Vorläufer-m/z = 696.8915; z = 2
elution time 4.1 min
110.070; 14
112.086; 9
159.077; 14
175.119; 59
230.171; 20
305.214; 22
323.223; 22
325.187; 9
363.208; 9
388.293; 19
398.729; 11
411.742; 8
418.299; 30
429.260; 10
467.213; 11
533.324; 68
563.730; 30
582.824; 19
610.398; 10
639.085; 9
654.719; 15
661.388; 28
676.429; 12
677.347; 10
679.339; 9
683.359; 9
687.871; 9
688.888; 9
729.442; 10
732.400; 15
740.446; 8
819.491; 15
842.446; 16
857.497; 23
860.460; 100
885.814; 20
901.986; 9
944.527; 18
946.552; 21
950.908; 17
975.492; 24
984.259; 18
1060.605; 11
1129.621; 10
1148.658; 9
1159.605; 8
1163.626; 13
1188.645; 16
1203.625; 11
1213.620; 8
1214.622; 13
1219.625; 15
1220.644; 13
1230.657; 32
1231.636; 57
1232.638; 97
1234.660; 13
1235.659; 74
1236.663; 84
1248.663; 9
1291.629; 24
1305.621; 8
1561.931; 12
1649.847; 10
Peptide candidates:
1. (tmtpro)-LDQLTANSAR, probability 99%
Chemical formula: C52[13C]7H102N16[15N]2O20; Calculated monoisotopic mass: 1391.7693 Da; Error: -0.6 ppm; Intensity explained: 32%; Bonds covered: 6 of 9; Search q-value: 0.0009; Source protein: Glial fibrillary acidic protein (GFAP, P14136); Protein positions: 127-136
Interpreted peaks: 112.09 (immonium R-NH3); 175.12 (y1); 305.21 (intact tag); 418.30 (b1); 533.32 (b2); 661.39 (b3); 732.40 (y7); 842.45 (y8-H2O); 857.50 (b5-H2O); 860.46 (y8); 946.55 (b6); 975.49 (y9); 1060.61 (b7); 1129.62 (b8-H2O)

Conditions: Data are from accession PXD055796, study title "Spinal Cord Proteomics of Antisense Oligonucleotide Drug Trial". The material is from Homo sapiens. Sample details: run type: fraction series; material: spinal cord tissue; extract: high-pH reversed-phase peptide fraction; fraction: 25. Digestion of the proteins employed trypsin. Data were collected with HCD fragmentation on Orbitrap Astral.